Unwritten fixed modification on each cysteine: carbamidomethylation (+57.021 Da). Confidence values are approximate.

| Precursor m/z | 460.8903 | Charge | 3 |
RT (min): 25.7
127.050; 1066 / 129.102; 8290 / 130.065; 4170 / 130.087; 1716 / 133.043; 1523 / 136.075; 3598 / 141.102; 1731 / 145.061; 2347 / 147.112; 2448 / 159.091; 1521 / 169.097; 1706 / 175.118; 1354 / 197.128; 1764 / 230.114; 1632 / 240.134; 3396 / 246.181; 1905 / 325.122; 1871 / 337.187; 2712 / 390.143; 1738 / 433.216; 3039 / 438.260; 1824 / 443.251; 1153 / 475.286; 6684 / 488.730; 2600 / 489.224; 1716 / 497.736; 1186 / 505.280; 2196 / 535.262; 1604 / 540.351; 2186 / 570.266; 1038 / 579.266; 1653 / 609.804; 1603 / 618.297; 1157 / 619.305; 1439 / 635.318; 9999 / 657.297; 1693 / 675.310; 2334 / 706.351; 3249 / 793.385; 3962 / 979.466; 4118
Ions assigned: b2-H2O = 127.050, y1-H2O = 129.102, y1-NH3 = 130.087, imm C(cam) = 133.043, b2 = 145.061, y1 = 147.112, imm W = 159.091, internal TQ = 230.114, y2 = 246.181, internal CTQ = 390.143, y4 = 475.286, b5-H2O = 570.266, y10-H2O 2+ = 609.804, y5-NH3 = 618.297, y5 = 635.318, b6-H2O = 657.297, b6 = 675.310, y6 = 706.351, y7 = 793.385, y8 = 979.466
Rank 1: GSEKWSACTQVK (confidence 99%)
Modified residues: only the fixed ones; Chemical formula: C58H93N17O20S; Error: -0.9 ppm; Bonds covered: 8 of 11; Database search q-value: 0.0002; Protein match: Titin (Ttn, A2ASS6); Residues: 27127-27138; Neutral mass: 1379.649 Da

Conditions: Sample source (organism): Mus musculus. The study asks whether the muscle-specific E3 ubiquitin ligase MuRF1 is required for muscle wasting caused by pancreatic cancer. Wild-type and MuRF1 knockout mice received orthotopic KPC pancreatic tumor cells or saline (sham), and tibialis anterior muscles were collected over tumor progression. This dataset covers the ubiquitinome, measured on pooled muscle samples per group. Sample details: material: tibialis anterior muscle (pooled); extract: diGly (K-ε-GG) ubiquitin remnant peptide enrichment. Digestion of the proteins employed trypsin. Measured on Orbitrap Fusion Lumos (HCD).